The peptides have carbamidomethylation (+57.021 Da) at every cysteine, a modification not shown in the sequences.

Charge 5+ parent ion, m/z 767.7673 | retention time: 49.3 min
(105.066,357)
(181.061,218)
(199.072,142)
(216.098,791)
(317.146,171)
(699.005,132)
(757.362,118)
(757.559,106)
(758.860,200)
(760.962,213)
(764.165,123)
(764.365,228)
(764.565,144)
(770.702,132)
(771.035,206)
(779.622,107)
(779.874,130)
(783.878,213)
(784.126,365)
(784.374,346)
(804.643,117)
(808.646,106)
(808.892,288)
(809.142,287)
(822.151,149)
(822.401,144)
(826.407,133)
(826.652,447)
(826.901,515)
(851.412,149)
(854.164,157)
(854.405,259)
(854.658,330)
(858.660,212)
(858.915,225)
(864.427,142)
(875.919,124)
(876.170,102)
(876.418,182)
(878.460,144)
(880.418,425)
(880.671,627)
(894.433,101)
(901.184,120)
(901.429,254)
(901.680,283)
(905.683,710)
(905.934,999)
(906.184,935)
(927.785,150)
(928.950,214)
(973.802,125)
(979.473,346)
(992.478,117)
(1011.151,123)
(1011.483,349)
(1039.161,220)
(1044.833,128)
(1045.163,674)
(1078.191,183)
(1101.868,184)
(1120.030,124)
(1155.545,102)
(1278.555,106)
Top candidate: SQTSQ[Deamidated]AVTGGHTQIQAGSHTETVEQDRSQTVSHGGAR, very weak, 35%; alternatively SQTSQAVTGGHTQIQ[Deamidated]AGSHTETVEQDRSQTVSHGGAR, very weak, 25%; alternatively SQTSQAVTGGHTQ[Deamidated]IQAGSHTETVEQDRSQTVSHGGAR, very weak, 20%; alternatively SQTSQAVTGGHTQIQAGSHTETVEQDRSQTVSHGGAR with an M+1 precursor, very weak, 5%
Source protein: Cornulin (CRNN, Q9UBG3) | Species: Homo sapiens | Precursor neutral mass: 3833.800 Da
Peaks accounted for for the leading candidate: {"b2-17": 199.07, "b2": 216.10, "b3": 317.15, "y19^3": 699.01, "parent-18^5": 764.17, "y14^2": 764.37, "y22^3": 770.70, "y22^3 13C": 771.04, "y16^2": 864.43, "y17^2": 928.95, "y18^2": 979.47, "y29^3": 1011.15, "y29^3 13C": 1011.48, "y30^3": 1044.83, "y21^2": 1120.03, "y22^2": 1155.55}

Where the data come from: The sample material stems from Homo sapiens. Digestion protease: trypsin. MS2 fragmentation method: HCD.